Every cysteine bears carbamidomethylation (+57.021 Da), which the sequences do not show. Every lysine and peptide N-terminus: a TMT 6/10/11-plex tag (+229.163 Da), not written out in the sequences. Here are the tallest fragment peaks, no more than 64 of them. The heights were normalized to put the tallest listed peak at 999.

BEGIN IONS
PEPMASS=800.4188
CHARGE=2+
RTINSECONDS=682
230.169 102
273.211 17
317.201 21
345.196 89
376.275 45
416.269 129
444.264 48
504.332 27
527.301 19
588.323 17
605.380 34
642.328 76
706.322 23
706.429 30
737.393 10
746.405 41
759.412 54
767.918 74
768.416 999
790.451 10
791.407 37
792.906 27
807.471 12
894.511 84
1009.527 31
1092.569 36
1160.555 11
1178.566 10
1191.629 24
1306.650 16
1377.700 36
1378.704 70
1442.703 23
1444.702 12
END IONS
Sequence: DVM(ox)DSTTTQK (prob. 99%)
Modified residues: oxidation on M3
Molecular formula: C60[13C]8H116N14[15N]2O25S
Error: +0.2 ppm
Bond coverage: 9 of 9
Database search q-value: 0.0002
From protein: Pre-mRNA-processing-splicing factor 8 (PRPF8, A0A8V1ACE0)
Location: 1686-1695
Species: Gallus gallus
Precursor neutral mass: 1598.823 Da
Interpreted peaks: {"cleaved tag": 230.169, "a1": 317.201, "b1": 345.196, "y1": 376.275, "a2": 416.269, "b2": 444.264, "y2": 504.332, "b3-CH4SO": 527.301, "y3": 605.380, "b4-CH4SO": 642.328, "b4": 706.322, "y4": 706.429, "prec-CH4SO++": 768.416, "y5-NH3": 790.451, "prec-H2O++": 791.407, "y5": 807.471, "y6": 894.511, "y7": 1009.527, "y8-CH4SO": 1092.569, "b9-CH4SO": 1160.555}

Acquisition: The sample comes from Gallus gallus. The sample: strain: specific-pathogen-free chicken; material: bursa of Fabricius; fraction: 5. Digest: trypsin. For these measurements the instrument was Q Exactive Plus and fragmentation was done by HCD.